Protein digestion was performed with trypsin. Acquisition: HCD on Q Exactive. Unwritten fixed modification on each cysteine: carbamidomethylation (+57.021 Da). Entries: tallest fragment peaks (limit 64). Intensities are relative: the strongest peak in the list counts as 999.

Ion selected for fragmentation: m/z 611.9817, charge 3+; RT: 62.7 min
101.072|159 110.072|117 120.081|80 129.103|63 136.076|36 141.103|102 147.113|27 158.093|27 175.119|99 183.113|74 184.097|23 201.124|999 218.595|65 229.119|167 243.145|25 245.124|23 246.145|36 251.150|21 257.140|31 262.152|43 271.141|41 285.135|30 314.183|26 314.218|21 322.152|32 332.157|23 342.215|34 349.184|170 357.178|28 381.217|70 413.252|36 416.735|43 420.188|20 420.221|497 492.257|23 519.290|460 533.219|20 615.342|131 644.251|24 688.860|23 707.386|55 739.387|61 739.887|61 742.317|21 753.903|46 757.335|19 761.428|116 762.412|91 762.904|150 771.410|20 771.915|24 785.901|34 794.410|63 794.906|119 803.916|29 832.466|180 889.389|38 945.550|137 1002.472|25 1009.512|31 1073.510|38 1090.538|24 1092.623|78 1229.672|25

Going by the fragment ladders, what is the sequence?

Taking the precursor at m/z 611.9817 with its charge of 3+, we get a neutral mass of 1832.923 Da.

Here is the y series, read from the C-terminus and starting from water plus a proton (19.018):
y1 175.119: +156.101 = R
y2 262.152: +87.033 = S
y3 349.184: +87.032 = S
y4 420.221: +71.037 = A
y5 519.290: +99.069 = V
y? 761.428: +242.138 = a gap that may be E + L/I, or K + N (this step gives no order)
y? 832.466: +71.038 = A
y? 945.550: +113.084 = L/I
y? 1092.623: +147.073 = F
y? 1229.672: +137.049 = H
From the last y ion to the whole peptide (MH+): 604.26 = a stretch of undetermined residues

b series, reading in from the N-terminus, initial value a proton (1.007):
b2 229.119: +228.112 = a gap that may be D + L/I, or E + V, or M + P (this step gives no order)
b3 357.178: +128.059 = Q
b? 742.317: +385.139 = a stretch of undetermined residues
b? 889.389: +147.072 = F
b? 1002.472: +113.083 = L/I
b? 1073.510: +71.038 = A

Given the precursor mass, the b ion at 357.178 and the y ion at 1229.672 break bonds that are 248.09 apart: a gap that may be M(+15.99) + T (this step gives no order)

Result: {228.112}Q{248.09}HFLA{242.138}VASSR, incomplete where a mass is shown. I and L are not distinguished.

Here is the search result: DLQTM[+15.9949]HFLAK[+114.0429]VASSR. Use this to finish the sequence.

DL weighs 228.111, for the gap of 228.112.
TM[+15.9949] weighs 248.083, for the gap of 248.09.
K[+114.0429] weighs 242.138, for the gap of 242.138.
Peptide mass: 1832.920 Da (calculated).

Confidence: near certain
Ion assignments:
101.072,immonium Q
110.072,immonium H
120.081,immonium F
158.093,y1-NH3
175.119,y1
201.124,a2
229.119,b2
245.124,y2-NH3
257.140,int(HF-CO)
262.152,y2
285.135,int(HF)
314.183,int(AK[+114.0429])
314.218,int(K[+114.0429]V-CO)
332.157,y3-NH3
342.215,int(K[+114.0429]V)
349.184,y3
357.178,b3
381.217,y6++
413.252,int(AK[+114.0429]V)
416.735,y7++
420.221,y4
519.290,y5
533.219,int(TM[+15.9949]HF)
615.342,y10++
688.860,y11++
707.386,y12-CH4SO++
739.387,y12++
739.887,y12++ M+1
742.317,b6
761.428,y6
794.410,y13-H2O++
794.906,y13-NH3++
832.466,y7
889.389,b7
945.550,y8
1002.472,b8
1009.512,b9-CH4SO
1073.510,b9
1092.623,y9
1229.672,y10